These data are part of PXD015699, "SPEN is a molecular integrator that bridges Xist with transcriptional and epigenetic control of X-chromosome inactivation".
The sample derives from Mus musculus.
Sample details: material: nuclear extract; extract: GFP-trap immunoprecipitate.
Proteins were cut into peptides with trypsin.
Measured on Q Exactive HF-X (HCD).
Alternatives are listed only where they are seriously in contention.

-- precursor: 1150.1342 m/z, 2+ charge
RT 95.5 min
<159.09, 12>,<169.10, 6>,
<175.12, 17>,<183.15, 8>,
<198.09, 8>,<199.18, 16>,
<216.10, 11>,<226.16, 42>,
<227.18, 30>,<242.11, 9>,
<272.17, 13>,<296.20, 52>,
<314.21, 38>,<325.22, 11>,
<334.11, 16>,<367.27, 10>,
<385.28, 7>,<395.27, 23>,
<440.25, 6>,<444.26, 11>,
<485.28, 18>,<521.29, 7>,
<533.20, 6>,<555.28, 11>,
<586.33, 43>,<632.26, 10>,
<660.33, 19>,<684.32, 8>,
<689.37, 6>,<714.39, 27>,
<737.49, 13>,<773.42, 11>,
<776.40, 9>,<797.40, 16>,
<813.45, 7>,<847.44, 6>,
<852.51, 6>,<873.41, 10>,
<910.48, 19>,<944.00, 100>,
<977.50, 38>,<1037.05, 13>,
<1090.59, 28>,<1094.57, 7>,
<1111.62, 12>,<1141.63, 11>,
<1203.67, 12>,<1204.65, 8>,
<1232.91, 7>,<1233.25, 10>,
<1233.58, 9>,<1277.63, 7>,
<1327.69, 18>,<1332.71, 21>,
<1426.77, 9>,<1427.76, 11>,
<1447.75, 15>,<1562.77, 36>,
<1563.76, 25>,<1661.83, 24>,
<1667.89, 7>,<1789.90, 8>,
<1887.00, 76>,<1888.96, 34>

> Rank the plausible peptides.
1. ILSVPKVDDEILGFISEATPR 0.99

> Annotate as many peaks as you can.
175.12: y1+
199.18: a2+
226.16: internal PK
227.18: b2+
272.17: y2+
296.20: b3-H2O+
314.21: b3+
325.22: internal VPK
395.27: b4-H2O+
440.25: internal PKVD
444.26: y4+
555.28: internal PKVDD
660.33: y6+
684.32: internal PKVDDE
737.49: b7+
773.42: y7+
944.00: y17++
977.50: y9+
1037.05: y19++
1090.59: y10+
1141.63: precursor-NH3++
1203.67: y11+
1332.71: y12+
1447.75: y13+
1562.77: y14+
1661.83: y15+
1887.00: y17+

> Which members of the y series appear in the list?
y1, y2, y4, y6, y7, y9, y10, y11, y12, y13, y14, y15, y17 and y19.

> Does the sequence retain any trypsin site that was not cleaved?
1: after K6.

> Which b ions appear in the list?
b2, b3 and b7.